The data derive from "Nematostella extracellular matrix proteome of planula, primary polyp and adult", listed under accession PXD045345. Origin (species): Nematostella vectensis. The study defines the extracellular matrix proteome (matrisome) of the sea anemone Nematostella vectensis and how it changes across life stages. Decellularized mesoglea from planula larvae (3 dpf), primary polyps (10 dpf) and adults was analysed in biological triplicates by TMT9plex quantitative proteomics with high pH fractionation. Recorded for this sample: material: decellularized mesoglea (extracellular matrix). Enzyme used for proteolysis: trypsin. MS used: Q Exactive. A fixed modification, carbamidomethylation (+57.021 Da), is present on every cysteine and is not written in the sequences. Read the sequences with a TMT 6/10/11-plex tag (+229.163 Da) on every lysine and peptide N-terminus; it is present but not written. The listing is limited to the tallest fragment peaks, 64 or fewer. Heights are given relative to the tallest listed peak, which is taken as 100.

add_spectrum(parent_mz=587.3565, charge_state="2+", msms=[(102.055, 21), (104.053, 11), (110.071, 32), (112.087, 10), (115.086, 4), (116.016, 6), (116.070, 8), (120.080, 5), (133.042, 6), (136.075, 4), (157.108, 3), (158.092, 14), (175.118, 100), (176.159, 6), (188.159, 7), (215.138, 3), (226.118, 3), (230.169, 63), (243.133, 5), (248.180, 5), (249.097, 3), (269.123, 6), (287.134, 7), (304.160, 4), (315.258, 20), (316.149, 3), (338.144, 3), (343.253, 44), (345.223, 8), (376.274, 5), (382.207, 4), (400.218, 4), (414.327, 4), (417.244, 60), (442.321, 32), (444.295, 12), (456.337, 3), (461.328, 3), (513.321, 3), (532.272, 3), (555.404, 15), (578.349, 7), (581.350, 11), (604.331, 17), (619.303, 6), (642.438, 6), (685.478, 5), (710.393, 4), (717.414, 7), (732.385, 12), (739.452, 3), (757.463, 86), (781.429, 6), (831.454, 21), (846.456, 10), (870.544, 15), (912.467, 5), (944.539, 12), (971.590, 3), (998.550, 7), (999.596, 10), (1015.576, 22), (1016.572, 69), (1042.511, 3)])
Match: LVLSDLER
Est. probability: 99%
PTMs: only the fixed ones; Chemical formula: C49[13C]4H93N12[15N]O16; Precursor mass error: +1.4 ppm; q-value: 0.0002; Protein's organism: Nematostella vectensis; Precursor neutral mass: 1172.698 Da
Matched peaks: 102.06 imm(E), 112.09 imm(R-NH3), 157.11 y1-H2O+, 158.09 y1-NH3+, 175.12 y1+, 215.14 int(LE-CO), 230.17 cleaved tag, 243.13 int(LE), 287.13 y2-NH3+, 304.16 y2+, 315.26 a1+, 316.15 int(LSD), 343.25 b1+, 400.22 y3-NH3+, 414.33 a2+, 417.24 y3+, 442.32 b2+, 532.27 y4+, 555.40 b3+, 578.35 parent-H2O++, 619.30 y5+, 642.44 b4+, 732.39 y6+, 739.45 b5-H2O+, 757.46 b5+, 831.45 y7+, 870.54 b6+, 971.59 a7+, 999.60 b7+